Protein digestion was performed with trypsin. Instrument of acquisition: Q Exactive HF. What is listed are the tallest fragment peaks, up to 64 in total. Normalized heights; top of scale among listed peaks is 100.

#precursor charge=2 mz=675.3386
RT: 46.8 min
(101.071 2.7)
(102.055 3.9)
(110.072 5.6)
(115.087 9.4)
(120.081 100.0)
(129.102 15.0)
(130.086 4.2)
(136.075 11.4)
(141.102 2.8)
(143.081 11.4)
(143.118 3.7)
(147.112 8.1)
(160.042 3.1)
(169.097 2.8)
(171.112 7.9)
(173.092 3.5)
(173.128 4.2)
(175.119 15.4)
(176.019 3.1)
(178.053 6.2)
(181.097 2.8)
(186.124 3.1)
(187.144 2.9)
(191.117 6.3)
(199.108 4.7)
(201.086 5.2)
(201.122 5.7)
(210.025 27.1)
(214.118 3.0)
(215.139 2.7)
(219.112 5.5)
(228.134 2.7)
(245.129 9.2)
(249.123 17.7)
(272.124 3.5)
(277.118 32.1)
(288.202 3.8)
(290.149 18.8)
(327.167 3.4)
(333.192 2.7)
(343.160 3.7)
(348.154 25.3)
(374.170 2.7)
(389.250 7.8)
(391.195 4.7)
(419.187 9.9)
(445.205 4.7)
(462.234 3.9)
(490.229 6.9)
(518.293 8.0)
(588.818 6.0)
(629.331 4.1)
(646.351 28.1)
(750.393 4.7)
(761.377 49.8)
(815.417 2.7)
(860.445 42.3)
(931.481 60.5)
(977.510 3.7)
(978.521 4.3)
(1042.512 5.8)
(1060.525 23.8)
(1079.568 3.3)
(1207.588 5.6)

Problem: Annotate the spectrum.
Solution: 120.08 -> imm F, 931.48 -> y8, 761.38 -> y6, 860.45 -> y7, 277.12 -> internal FE, 646.35 -> y5, 348.15 -> internal AFE, 1060.53 -> y9, 290.15 -> b3, 249.12 -> internal FE-CO, 175.12 -> y1, 143.08 -> b2, 419.19 -> b4, 115.09 -> a2, 518.29 -> y4, 171.11 -> internal AV, 389.25 -> y3, 490.23 -> b5, 191.12 -> internal AF-CO, 1042.51 -> y9-H2O, 1207.59 -> y10, 219.11 -> internal AF, 201.09 -> internal EA, 391.20 -> a4, 102.06 -> imm E, 462.23 -> a5, 288.20 -> y2, 143.12 -> internal AV-CO, 343.16 -> internal VDQ, 173.09 -> internal EA-CO, 187.14 -> internal TI-CO, 101.07 -> imm Q, 215.14 -> internal TI

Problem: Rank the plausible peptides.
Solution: AAFEAVDQETIR 99%

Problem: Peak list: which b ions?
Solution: b2, b3, b4 and b5.

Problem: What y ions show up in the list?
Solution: y1, y2, y3, y4, y5, y6, y7, y8, y9 and y10.